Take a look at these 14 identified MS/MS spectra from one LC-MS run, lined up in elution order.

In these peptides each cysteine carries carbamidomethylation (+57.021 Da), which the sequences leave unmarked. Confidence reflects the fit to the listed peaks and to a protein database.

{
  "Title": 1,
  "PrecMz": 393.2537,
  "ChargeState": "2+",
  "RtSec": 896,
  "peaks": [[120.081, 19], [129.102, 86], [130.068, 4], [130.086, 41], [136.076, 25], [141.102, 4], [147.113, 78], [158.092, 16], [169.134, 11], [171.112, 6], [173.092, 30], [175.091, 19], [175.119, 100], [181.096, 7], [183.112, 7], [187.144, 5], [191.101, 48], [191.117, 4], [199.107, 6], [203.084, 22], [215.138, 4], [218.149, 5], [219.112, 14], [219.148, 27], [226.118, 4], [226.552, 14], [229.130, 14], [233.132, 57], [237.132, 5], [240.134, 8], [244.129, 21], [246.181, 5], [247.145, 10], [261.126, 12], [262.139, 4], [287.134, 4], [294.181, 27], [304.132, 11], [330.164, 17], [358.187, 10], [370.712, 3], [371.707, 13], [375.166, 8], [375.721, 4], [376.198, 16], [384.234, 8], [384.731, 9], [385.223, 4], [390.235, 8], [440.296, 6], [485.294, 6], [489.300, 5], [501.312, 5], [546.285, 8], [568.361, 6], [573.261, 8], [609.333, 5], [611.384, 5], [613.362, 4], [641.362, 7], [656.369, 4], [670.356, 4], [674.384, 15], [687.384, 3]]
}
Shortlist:
1. RLAVQAK, 0.90
Peak labels:
- 147.113: y1
- 218.149: y2
- 440.296: b4
- 568.361: b5
- 129.102: y1-H2O
- 130.086: y1-NH3

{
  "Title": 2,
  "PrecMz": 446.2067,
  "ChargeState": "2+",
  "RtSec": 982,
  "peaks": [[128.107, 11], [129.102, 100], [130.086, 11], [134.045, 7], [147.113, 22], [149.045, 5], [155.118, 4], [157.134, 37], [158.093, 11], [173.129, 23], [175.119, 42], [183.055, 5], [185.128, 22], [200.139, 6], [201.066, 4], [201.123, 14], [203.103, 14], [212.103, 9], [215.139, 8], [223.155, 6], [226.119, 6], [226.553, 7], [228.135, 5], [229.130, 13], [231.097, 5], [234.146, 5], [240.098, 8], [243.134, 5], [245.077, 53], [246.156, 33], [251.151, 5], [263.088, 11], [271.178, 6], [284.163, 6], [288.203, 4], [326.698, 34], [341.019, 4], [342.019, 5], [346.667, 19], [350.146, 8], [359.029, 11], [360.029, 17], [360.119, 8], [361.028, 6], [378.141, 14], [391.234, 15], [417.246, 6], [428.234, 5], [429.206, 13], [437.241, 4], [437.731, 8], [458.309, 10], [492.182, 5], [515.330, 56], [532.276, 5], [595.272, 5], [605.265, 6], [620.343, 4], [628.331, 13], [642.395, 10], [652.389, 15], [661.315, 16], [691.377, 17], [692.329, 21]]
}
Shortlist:
1. TEEDIER, 0.90
Peak labels:
- 175.119: y1
- 417.246: y3
- 532.276: y4
- 661.315: y5
- 231.097: b2
- 158.093: y1-NH3
- 203.103: a2

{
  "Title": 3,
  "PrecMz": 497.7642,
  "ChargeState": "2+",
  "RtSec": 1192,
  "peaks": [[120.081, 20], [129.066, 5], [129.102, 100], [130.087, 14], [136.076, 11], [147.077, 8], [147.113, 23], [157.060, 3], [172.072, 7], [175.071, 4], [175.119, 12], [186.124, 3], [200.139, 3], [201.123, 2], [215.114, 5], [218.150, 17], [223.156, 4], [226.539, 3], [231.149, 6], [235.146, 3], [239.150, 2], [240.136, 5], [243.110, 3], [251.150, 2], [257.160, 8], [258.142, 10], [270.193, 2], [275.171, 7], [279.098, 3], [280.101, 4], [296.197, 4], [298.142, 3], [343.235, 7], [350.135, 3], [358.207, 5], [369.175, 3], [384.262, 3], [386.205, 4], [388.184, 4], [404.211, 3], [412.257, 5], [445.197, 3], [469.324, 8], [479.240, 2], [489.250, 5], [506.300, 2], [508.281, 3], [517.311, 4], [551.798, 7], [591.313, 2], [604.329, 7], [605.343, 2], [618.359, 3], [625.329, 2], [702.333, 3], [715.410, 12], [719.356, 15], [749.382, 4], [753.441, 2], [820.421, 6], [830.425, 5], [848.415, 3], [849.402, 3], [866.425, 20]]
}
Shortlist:
1. KFDSLEQK, 0.99
Peak labels:
- 147.113: y1
- 275.171: y2
- 404.211: y3
- 604.329: y5
- 719.356: y6
- 866.425: y7
- 591.313: b5
- 848.415: b7
- 129.102: y1-H2O
- 130.087: y1-NH3
- 257.160: y2-H2O
- 258.142: y2-NH3
- 386.205: y3-H2O
- 849.402: y7-NH3
- 820.421: a7
- 489.250: precursor-NH3++
- 350.135: internal FDS
- 120.081: imm F

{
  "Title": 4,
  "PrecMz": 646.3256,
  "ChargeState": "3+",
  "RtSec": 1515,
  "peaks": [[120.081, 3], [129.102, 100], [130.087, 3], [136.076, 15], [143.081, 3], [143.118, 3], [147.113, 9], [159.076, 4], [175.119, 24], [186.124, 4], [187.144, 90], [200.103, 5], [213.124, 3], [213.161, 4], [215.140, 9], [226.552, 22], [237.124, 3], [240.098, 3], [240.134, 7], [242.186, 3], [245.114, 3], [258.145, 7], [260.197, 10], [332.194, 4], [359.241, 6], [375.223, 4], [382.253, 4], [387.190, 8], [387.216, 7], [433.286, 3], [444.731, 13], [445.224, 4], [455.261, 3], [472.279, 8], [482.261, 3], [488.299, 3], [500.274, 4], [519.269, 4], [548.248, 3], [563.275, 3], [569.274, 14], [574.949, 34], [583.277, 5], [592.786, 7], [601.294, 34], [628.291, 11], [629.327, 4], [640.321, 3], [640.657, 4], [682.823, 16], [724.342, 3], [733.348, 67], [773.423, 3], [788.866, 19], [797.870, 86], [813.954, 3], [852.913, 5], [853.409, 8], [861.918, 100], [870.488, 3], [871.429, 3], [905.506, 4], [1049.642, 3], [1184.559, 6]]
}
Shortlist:
1. TIKETYPSEDREEIAR, 0.99
Peak labels:
- 175.119: y1
- 359.241: y3
- 773.423: y6
- 387.216: y6++
- 444.731: y7++
- 601.294: y10++
- 682.823: y11++
- 733.348: y12++
- 797.870: y13++
- 861.918: y14++
- 574.949: y14+++
- 215.140: b2
- 472.279: b4
- 871.429: y7-NH3
- 1184.559: y10-NH3
- 592.786: y10-NH3++
- 724.342: y12-H2O++
- 788.866: y13-H2O++
- 852.913: y14-H2O++
- 853.409: y14-NH3++
- 187.144: a2
- 640.321: precursor-H2O+++
- 640.657: precursor-NH3+++
- 240.134: internal KE-H2O
- 242.186: internal IK
- 258.145: internal KE
- 136.076: imm Y

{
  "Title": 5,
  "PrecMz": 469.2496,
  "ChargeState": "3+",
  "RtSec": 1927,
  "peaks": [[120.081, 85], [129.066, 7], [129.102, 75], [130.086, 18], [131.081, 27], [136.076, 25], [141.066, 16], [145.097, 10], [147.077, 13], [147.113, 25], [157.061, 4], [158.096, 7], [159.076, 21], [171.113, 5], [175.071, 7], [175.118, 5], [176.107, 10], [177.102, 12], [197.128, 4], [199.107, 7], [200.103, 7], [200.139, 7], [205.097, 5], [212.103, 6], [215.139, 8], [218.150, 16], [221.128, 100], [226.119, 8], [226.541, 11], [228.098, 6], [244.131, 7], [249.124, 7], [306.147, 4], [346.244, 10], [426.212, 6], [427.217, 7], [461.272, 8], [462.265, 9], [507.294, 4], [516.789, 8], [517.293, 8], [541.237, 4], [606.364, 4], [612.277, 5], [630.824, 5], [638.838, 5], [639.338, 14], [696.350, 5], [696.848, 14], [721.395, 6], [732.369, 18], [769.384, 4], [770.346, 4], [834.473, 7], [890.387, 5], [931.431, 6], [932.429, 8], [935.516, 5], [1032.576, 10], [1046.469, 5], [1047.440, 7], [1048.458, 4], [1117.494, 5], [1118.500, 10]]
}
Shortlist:
1. SSAQPTLDVMTKK, 0.90
Peak labels:
- 147.113: y1
- 507.294: y4
- 606.364: y5
- 721.395: y6
- 834.473: y7
- 935.516: y8
- 1032.576: y9
- 516.789: y9++
- 175.071: b2
- 129.102: y1-H2O
- 130.086: y1-NH3
- 157.061: b2-H2O
- 228.098: b3-H2O
- 147.077: a2
- 517.293: y9++ isotope

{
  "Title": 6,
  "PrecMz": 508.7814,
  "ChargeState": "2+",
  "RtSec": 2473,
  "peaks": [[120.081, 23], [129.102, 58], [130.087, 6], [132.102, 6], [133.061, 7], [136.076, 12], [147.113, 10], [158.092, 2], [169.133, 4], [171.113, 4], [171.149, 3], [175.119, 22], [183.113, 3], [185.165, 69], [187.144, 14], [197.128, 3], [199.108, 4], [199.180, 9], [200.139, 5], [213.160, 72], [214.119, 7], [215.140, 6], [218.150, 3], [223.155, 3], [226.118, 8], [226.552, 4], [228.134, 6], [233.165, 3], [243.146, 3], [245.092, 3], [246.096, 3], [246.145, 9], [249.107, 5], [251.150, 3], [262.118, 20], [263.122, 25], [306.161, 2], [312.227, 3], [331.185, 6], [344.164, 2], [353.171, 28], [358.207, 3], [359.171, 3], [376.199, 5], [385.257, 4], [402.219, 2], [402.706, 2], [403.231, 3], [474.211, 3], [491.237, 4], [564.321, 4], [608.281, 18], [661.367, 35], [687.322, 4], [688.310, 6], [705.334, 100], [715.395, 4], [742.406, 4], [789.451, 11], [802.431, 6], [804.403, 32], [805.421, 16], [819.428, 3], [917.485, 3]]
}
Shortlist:
1. VIVPTMNSR, 0.99
Peak labels:
- 175.119: y1
- 608.281: y5
- 705.334: y6
- 353.171: y6++
- 804.403: y7
- 402.706: y7++
- 917.485: y8
- 213.160: b2
- 312.227: b3
- 158.092: y1-NH3
- 359.171: y3-NH3
- 687.322: y6-H2O
- 688.310: y6-NH3
- 344.164: y6-H2O++
- 185.165: a2
- 169.133: internal VP-CO
- 171.113: internal PT-CO
- 197.128: internal VP
- 199.108: internal PT

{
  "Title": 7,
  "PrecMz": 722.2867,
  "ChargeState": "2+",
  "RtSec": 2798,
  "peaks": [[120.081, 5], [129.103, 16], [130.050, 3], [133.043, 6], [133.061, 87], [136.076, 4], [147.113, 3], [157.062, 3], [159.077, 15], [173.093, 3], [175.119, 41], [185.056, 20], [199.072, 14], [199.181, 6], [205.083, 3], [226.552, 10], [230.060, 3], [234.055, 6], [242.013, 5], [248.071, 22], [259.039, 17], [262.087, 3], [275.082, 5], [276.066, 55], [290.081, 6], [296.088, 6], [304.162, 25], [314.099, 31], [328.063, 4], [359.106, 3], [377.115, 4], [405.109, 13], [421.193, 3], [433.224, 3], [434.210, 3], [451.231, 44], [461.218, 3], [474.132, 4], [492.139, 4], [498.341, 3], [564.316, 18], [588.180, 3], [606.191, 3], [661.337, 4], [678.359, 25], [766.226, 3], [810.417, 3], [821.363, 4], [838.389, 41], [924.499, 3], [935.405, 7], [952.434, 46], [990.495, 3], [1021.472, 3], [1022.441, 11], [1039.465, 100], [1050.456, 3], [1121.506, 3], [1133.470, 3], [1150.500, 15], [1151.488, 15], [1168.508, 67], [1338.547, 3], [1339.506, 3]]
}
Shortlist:
1. DCESNCNLFER, 0.99
Peak labels:
- 175.119: y1
- 304.162: y2
- 451.231: y3
- 564.316: y4
- 678.359: y5
- 838.389: y6
- 952.434: y7
- 1039.465: y8
- 1168.508: y9
- 276.066: b2
- 405.109: b3
- 492.139: b4
- 433.224: y3-H2O
- 661.337: y5-NH3
- 821.363: y6-NH3
- 935.405: y7-NH3
- 1022.441: y8-NH3
- 1150.500: y9-H2O
- 1151.488: y9-NH3
- 474.132: b4-H2O
- 248.071: a2
- 377.115: a3
- 262.087: internal CE-CO
- 275.082: internal NC
- 290.081: internal CE
- 120.081: imm F
- 133.043: imm C(cam)

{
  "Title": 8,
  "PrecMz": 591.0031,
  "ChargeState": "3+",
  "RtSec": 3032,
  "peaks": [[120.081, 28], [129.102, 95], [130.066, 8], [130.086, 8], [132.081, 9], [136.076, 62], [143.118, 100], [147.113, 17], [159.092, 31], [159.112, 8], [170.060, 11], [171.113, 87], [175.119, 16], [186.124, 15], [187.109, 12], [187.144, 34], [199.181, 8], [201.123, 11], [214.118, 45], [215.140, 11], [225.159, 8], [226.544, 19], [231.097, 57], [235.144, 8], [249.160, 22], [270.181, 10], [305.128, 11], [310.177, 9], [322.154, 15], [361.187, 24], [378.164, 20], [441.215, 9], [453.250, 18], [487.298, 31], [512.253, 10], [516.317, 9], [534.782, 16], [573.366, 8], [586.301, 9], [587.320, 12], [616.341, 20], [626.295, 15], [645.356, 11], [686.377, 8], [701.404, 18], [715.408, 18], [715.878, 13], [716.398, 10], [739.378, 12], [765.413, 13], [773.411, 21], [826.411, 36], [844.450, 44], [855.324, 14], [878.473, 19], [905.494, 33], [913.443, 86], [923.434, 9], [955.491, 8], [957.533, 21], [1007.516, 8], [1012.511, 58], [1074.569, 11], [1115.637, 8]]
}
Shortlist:
1. KLVTDEKIAQELVER, 0.90
Peak labels:
- 175.119: y1
- 516.317: y4
- 645.356: y5
- 773.411: y6
- 844.450: y7
- 957.533: y8
- 715.878: y12++
- 765.413: y13++
- 686.377: b6
- 225.159: b2-NH3
Further peaks fit a co-eluting peptide: AVVSSLNAMYK, charge 2, m/z 591.81; its peaks: y1 147.113, b2 171.113, b3 270.181, y2 310.177, y3 441.215, y4 512.253, y5 626.295, y6 739.378, y7 826.411, y8 913.443, y9 1012.511

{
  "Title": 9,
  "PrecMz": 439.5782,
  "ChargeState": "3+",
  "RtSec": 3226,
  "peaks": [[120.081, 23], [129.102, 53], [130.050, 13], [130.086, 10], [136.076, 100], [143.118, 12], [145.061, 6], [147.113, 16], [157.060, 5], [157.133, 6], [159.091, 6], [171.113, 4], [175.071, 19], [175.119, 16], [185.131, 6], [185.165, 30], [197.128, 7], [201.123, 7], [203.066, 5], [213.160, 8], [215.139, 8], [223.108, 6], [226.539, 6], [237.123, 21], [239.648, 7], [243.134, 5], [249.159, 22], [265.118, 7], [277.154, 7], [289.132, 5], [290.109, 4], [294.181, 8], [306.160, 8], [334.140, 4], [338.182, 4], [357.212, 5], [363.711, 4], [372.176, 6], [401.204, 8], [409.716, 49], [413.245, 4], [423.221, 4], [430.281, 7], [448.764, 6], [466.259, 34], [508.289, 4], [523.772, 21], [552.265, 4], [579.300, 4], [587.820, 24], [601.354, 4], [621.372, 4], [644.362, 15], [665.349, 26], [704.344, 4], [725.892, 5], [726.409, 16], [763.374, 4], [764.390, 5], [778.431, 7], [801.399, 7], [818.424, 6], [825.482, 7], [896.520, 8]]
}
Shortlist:
1. GSYLAVSHLIEK, 0.90
Peak labels:
- 147.113: y1
- 726.409: y6
- 363.711: y6++
- 825.482: y7
- 413.245: y7++
- 896.520: y8
- 448.764: y8++
- 145.061: b2
- 129.102: y1-H2O
- 130.086: y1-NH3
- 621.372: y5-H2O
- 338.182: internal SHL
- 136.076: imm Y

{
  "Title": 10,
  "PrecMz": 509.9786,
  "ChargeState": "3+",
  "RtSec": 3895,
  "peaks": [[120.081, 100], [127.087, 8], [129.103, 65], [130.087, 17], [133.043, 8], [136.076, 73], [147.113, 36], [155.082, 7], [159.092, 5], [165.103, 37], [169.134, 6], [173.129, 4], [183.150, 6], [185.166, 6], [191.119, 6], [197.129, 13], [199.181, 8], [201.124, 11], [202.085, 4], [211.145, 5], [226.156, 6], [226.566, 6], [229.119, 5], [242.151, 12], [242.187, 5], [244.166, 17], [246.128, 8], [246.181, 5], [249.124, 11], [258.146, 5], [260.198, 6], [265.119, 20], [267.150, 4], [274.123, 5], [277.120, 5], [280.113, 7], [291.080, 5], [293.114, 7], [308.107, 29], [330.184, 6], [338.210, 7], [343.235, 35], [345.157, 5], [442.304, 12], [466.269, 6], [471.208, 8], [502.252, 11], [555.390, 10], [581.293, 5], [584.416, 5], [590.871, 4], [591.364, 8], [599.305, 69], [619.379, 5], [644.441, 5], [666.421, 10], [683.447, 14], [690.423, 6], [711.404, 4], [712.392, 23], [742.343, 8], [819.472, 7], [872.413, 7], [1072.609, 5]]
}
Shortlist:
1. ILKTPGVEVTMVLK, 0.90
Peak labels:
- 147.113: y1
- 260.198: y2
- 591.364: y5
- 690.423: y6
- 819.472: y7
- 1072.609: y10
- 129.103: y1-H2O
- 130.087: y1-NH3
- 242.187: y2-H2O
- 169.134: b3-H2O++
- 199.181: a2

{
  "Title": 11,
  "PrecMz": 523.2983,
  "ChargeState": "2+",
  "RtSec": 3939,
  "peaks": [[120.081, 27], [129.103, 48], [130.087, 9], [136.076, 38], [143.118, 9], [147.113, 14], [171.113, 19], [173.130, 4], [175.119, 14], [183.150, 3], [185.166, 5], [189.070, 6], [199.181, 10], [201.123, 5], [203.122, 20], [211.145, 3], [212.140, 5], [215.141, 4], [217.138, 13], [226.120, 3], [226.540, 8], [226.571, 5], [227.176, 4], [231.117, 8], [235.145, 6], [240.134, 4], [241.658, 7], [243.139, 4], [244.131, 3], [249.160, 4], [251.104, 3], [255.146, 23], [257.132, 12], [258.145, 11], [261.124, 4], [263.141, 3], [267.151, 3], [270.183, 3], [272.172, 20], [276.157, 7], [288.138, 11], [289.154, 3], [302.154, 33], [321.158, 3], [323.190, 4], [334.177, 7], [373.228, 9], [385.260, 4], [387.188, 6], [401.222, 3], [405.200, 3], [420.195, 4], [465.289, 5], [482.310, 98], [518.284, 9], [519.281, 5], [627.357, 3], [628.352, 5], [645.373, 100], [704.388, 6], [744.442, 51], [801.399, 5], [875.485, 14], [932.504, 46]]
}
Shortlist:
1. LGMVYPLPR, 0.99
Peak labels:
- 175.119: y1
- 272.172: y2
- 385.260: y3
- 482.310: y4
- 241.658: y4++
- 645.373: y5
- 323.190: y5++
- 744.442: y6
- 875.485: y7
- 932.504: y8
- 171.113: b2
- 302.154: b3
- 401.222: b4
- 255.146: y2-NH3
- 628.352: y5-NH3
- 143.118: a2
- 373.228: a4
- 183.150: internal PL-CO
- 189.070: internal GM
- 203.122: internal MV-CO
- 211.145: internal PL
- 231.117: internal MV
- 235.145: internal VY-CO
- 261.124: internal YP
- 263.141: internal VY
- 288.138: internal GMV
- 136.076: imm Y

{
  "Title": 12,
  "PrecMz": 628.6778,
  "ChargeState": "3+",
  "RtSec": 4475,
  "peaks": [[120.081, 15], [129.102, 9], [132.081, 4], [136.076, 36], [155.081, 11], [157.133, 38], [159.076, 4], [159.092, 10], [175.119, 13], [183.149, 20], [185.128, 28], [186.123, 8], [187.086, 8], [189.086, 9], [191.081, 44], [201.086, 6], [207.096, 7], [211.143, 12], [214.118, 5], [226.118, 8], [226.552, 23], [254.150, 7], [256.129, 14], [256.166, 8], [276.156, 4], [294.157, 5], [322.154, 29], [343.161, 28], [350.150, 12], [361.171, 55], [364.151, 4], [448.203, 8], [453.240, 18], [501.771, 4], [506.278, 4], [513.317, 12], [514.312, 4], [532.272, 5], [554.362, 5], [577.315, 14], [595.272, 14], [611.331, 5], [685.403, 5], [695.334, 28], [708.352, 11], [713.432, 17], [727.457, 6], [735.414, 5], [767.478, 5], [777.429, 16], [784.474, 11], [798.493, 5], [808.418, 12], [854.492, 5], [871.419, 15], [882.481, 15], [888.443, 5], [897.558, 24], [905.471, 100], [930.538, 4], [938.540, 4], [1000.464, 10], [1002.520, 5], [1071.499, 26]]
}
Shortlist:
1. GTIVGHIGFPQSIAM(+15.99)IAR, 0.90
Peak labels:
- 175.119: y1
- 506.278: y4
- 577.315: y5
- 777.429: y7
- 905.471: y8
- 453.240: y8++
- 1002.520: y9
- 501.771: y9++
- 159.076: b2
- 735.414: b8
- 882.481: b9
- 713.432: y7-CH4SO
- 888.443: y8-NH3
- 938.540: y9-CH4SO
- 254.150: b3-H2O
- 854.492: a9
- 294.157: internal VGH
- 120.081: imm F
Further peaks fit a co-eluting peptide: ALAEYLFGDEK, charge 2, m/z 628.31; its peaks: b2 185.128, b3 256.166, y2 276.156, y4 448.203, y5 595.272, y6 708.352, b7 808.418, y7 871.419, y8 1000.464, y9 1071.499

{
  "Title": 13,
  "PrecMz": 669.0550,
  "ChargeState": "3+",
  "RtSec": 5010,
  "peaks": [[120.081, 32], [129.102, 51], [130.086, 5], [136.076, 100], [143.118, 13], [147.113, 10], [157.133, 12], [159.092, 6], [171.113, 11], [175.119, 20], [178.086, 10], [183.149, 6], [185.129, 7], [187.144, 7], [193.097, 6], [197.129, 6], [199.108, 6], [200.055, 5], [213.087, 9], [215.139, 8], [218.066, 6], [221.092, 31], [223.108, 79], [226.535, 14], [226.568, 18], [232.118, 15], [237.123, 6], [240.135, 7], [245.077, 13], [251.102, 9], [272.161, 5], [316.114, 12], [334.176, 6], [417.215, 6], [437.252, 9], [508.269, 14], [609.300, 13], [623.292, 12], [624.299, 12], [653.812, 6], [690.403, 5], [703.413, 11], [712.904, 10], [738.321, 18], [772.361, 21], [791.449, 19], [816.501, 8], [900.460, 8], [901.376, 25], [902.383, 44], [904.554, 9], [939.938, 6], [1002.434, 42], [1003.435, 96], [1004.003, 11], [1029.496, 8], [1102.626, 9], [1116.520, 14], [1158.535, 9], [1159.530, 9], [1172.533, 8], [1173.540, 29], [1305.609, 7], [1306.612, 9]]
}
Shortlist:
1. KYNILALSPTITSTELLK, 0.90
Peak labels:
- 147.113: y1
- 187.144: y3++
- 690.403: y6
- 791.449: y7
- 1102.626: y10
- 703.413: b6
- 816.501: b7
- 129.102: y1-H2O
- 130.086: y1-NH3
- 136.076: imm Y
Further peaks fit a co-eluting peptide: YGITYDDFWR, charge 2, m/z 668.30; its peaks: y1 175.119, b2 221.092, b3 334.176, y3 508.269, y4 623.292, y5 738.321, y7 1002.434, y9 1172.533

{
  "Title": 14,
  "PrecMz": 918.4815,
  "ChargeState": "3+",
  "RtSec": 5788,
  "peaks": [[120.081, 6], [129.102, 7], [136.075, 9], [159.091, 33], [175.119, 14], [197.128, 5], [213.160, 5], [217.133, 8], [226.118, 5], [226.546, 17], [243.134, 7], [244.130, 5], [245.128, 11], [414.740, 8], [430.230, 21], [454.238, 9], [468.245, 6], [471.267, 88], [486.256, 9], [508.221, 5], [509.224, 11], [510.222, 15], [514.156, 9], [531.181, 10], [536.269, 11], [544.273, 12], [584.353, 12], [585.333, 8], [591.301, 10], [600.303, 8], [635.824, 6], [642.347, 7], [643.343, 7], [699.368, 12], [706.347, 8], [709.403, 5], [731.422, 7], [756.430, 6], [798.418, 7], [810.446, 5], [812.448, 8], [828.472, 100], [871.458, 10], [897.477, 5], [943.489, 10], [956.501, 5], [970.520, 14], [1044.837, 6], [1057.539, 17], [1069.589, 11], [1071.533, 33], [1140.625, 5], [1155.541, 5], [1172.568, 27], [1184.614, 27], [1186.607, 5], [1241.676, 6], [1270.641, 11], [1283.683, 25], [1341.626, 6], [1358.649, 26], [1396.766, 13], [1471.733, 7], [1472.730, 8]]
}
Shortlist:
1. VGSLEVGKDADIVIWNNDPFLPQAR, 0.99
Peak labels:
- 175.119: y1
- 471.267: y4
- 584.353: y5
- 731.422: y6
- 828.472: y7
- 414.740: y7++
- 943.489: y8
- 1057.539: y9
- 244.130: b3
- 486.256: b5
- 642.347: b7
- 956.501: b10
- 1071.533: b11
- 536.269: b11++
- 1184.614: b12
- 1283.683: b13
- 1396.766: b14
- 454.238: y4-NH3
- 226.118: b3-H2O
- 468.245: b5-H2O
- 129.102: a2
- 213.160: internal IV
- 217.133: internal PF-CO
- 243.134: internal LE
- 245.128: internal PF
- 120.081: imm F
- 159.091: imm W

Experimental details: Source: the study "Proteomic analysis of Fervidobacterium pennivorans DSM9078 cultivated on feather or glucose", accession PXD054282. Biological source: Fervidobacterium pennivorans DSM 9078. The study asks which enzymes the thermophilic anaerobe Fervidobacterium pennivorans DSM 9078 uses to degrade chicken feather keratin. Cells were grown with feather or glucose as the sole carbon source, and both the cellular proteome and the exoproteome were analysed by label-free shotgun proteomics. Experimental condition: strain: DSM 9078; genome: CP003260. Proteolysis was carried out with trypsin. The experiment used Orbitrap Exploris 480 as its mass spectrometer.